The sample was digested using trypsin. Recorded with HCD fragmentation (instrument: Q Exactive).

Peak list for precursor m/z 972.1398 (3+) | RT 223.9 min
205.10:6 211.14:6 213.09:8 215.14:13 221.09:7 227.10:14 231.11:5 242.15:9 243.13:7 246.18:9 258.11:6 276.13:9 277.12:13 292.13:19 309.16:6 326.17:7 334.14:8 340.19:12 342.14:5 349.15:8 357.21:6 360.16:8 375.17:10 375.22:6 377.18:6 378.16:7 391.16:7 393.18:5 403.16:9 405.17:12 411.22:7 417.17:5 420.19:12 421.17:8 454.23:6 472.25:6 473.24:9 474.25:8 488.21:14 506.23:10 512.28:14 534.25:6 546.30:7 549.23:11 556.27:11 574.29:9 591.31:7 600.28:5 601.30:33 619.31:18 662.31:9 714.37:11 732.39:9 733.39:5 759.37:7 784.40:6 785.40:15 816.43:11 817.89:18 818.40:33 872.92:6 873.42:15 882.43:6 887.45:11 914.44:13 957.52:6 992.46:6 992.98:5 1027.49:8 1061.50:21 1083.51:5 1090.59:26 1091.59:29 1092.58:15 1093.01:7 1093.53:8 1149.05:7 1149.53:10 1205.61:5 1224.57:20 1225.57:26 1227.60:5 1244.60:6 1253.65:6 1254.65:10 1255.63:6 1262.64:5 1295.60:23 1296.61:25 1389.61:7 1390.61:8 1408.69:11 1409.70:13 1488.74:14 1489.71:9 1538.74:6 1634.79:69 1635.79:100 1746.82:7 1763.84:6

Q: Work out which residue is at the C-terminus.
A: Lysine, symbol K.

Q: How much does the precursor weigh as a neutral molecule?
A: From (m/z − 1.00728) × 3 we get 2913.398 Da.

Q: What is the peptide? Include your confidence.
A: AGFETLIEAGYQPELAYFEC(cam)LHEVK - confident, 99%

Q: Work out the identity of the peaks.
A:
y2	246.18
b3	276.13
int AGY	292.13
int GFE	334.14
int PEL	340.19
int GYQ	349.15
y3-H2O	357.21
int FET-H2O	360.16
y3	375.22
a4	377.18
int FET	378.16
b4	405.17
int AGYQ	420.19
int EAGY	421.17
b5-H2O	488.21
b5	506.23
y4	512.28
int PELAY	574.29
a6	591.31
b6-H2O	601.30
b6	619.31
b7-H2O	714.37
b7	732.39
y6	785.40
y13++	817.89
y13++ isotope	818.40
y14-H2O++	872.92
y14-NH3++	873.42
y7	914.44
y17++	1027.49
y8	1061.50
y9	1224.57
y9 isotope	1225.57
y21++	1255.63
y10	1295.60
y10 isotope	1296.61
y11	1408.69
y11 isotope	1409.70
y13	1634.79
y13 isotope	1635.79

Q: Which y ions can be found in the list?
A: y2, y3, y4, y6, y7, y8, y9, y10, y11, y13, y17 and y21.

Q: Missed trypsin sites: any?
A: Zero missed sites.

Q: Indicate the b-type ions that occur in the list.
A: b3, b4, b5, b6 and b7.

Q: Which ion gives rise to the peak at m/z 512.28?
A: The annotation at m/z 512.28 is y4, which stands for the last 4 residues (HEVK), charge 1+.